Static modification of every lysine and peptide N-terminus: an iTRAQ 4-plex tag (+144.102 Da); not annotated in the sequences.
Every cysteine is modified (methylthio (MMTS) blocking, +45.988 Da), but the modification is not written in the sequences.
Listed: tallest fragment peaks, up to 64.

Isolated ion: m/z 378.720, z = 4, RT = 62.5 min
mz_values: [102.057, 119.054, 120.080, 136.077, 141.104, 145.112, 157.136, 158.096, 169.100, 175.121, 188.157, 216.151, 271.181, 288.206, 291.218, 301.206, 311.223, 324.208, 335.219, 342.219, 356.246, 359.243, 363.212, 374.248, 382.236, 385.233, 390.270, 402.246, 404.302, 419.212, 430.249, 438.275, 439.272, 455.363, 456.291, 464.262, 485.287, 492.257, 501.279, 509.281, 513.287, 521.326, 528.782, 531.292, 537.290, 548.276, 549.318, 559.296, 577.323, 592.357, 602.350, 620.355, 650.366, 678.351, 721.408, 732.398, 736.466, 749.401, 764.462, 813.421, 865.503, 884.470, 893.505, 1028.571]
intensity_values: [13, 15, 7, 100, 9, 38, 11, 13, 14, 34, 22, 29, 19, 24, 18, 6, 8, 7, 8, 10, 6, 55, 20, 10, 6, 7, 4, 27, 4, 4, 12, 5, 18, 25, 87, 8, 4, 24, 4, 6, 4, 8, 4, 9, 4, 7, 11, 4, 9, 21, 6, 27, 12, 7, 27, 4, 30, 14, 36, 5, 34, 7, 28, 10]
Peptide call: AFEKEYPALR
Estimated confidence: high
Calculated monoisotopic mass: 1510.8387 Da | Cleavages seen: 9 of 9 | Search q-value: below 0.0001 | Protein match: ABC transporter substrate-binding protein (DN052_12945, A0A2W1K1A2) | Organism: Acidithiobacillus ferrooxidans | Order taken from the database: none
Labelled peaks: 175.121 (y1), 288.206 (y2), 359.243 (y3), 456.291 (y4), 216.151 (b1), 363.212 (b2), 492.257 (b3), 764.462 (b4), 893.505 (b5), 528.782 (b6++), 577.323 (b7++), 158.096 (y1-NH3), 271.181 (y2-NH3), 342.219 (y3-NH3), 439.272 (y4-NH3), 335.219 (a2), 464.262 (a3), 736.466 (a4), 141.104 (int(PA-CO)), 169.100 (int(PA)), 513.287 (int(EKE-H2O)), 531.292 (int(EKE)), 549.318 (int(FEK)), 102.057 (E immonium), 120.080 (F immonium), 136.077 (Y immonium), 145.112 (tag ion)

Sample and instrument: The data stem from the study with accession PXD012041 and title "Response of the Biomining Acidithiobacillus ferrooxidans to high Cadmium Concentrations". Sample: Acidithiobacillus ferrooxidans ATCC 53993. Conditions of this sample: strain: ATCC 53993; material: cells; itraq mix: control (114), adapted to 100 mM CdSO4 (115), 60 min shock in 75 mM CdSO4 (116). The digest was prepared with trypsin. The instrument was TripleTOF 5600.